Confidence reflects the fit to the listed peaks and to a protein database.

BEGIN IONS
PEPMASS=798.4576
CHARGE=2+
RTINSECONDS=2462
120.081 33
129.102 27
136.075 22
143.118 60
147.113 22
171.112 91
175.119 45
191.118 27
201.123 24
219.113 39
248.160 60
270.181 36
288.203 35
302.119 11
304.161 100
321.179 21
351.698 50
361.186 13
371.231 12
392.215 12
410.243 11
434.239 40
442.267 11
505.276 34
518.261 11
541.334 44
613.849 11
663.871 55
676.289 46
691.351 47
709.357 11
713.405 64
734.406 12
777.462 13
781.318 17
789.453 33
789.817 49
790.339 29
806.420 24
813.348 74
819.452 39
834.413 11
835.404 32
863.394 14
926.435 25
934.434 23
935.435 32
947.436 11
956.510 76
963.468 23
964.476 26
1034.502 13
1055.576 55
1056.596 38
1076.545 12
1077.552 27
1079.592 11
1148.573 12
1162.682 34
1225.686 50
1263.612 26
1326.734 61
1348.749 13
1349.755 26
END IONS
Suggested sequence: AVVTGLVHKWAWTK
Estimated confidence: 99%
PTMs: none | Molecular formula: C77H118N20O17 | Calculated mass: 1594.8984 Da | Explained intensity: 48% | Bonds covered: 11 of 13 | Protein match: Malonate--CoA ligase ACSF3, mitochondrial (ACSF3, Q4G176) | Protein positions: 221-234 | Order taken from the database: A1-V2, G5-L6
Marked peaks: {"171.112": "b(2)", "956.510": "y(7)", "713.405": "y(12) 2+", "1326.734": "y(11)", "143.118": "a(2)", "248.160": "y(2)", "1055.576": "y(8)", "663.871": "y(11) 2+", "1225.686": "y(10)", "691.351": "y(5)", "541.334": "b(6)", "434.239": "y(3)", "819.452": "y(6)", "270.181": "b(3)", "1162.682": "b(11)", "505.276": "y(4)", "789.453": "precursor-H2O 2+", "129.102": "y(1)-H2O", "201.123": "internal VT", "147.113": "y(1)", "1348.749": "b(12)", "777.462": "b(8)", "371.231": "b(4)", "410.243": "b(5)-H2O"}

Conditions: The analysed material came from Homo sapiens. Proteins were cut into peptides with trypsin. Peptide fragmentation: HCD.